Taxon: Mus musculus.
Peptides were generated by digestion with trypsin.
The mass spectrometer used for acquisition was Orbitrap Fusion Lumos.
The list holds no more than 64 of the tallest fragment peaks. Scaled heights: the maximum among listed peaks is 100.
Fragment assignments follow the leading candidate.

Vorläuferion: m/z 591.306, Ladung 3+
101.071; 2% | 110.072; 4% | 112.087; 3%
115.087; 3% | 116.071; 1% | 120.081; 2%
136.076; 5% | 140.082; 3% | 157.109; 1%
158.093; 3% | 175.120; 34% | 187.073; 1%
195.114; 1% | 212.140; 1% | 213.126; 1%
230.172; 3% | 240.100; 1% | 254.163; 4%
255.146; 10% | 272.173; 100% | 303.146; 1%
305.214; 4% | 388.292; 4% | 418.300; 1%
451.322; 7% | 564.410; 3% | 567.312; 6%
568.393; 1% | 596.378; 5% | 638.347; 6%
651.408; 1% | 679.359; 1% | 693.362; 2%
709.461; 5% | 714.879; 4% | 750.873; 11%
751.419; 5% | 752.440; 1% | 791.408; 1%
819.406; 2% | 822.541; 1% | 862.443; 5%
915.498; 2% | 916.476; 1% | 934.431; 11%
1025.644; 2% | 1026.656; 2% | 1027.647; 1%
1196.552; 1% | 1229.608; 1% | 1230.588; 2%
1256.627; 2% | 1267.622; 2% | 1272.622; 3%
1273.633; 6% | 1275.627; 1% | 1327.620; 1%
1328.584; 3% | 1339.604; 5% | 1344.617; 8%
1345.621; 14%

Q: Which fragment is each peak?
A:
175.120: y1
272.173: y2
567.312: b2
638.347: b3
693.362: b9^2+
750.873: b10^2+
157.109: y1-H2O
158.093: y1-NH3
254.163: y2-H2O
255.146: y2-NH3
187.073: internal DA
112.087: R-NH3 immonium
120.081: F immonium
136.076: Y immonium
305.214: cleaved tag

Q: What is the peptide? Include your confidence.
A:
1) (tmtpro)-FDAIYRGEEDPR (confidence 0.99)

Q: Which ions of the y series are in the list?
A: y1 and y2.